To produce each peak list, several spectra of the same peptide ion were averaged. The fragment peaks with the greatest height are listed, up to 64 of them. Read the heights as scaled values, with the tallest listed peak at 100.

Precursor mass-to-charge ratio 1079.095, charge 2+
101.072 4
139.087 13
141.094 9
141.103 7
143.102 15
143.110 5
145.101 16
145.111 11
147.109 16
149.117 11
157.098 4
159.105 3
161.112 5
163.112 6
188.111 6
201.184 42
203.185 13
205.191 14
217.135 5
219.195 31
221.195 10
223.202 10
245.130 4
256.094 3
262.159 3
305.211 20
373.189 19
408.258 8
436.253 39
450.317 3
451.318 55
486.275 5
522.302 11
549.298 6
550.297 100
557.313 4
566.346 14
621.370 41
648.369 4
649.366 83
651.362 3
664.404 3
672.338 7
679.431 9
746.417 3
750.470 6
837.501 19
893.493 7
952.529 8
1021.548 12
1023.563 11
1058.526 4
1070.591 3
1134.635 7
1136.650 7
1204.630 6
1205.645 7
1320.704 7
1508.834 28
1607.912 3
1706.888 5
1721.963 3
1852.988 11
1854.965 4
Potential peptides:
1) [+304.2054]-MNVPFQLADSALDK[+304.2054] | confident
Theoretical neutral mass: 2156.1761 Da
Backbone bonds with an ion: 13 of 13
Source protein: Phosphoserine aminotransferase (serC, P23721)
Residues: 298-311
Order not fixed by the main ion series: none
Explained peaks:
550.297,b2
649.366,b3
451.318,y1
621.370,a3
436.253,b1
1508.834,y11
305.211,tag ion
837.501,y5
373.189,internal PFQ
566.346,y2
1021.548,b6
522.302,a2
1023.563,y7
679.431,y3
408.258,a1
952.529,y6
893.493,b5
672.338,internal PFQLAD
1320.704,b9
1134.635,b7
1136.650,y8
750.470,y4
486.275,internal PFQL
217.135,internal PF-CO
1706.888,b13
245.130,internal PF
557.313,internal PFQLA
101.072,imm Q
1070.591,precursor-NH3++
1721.963,y13
1607.912,y12
746.417,b4

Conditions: This sample is of Escherichia coli origin. Fragmentation type: HCD.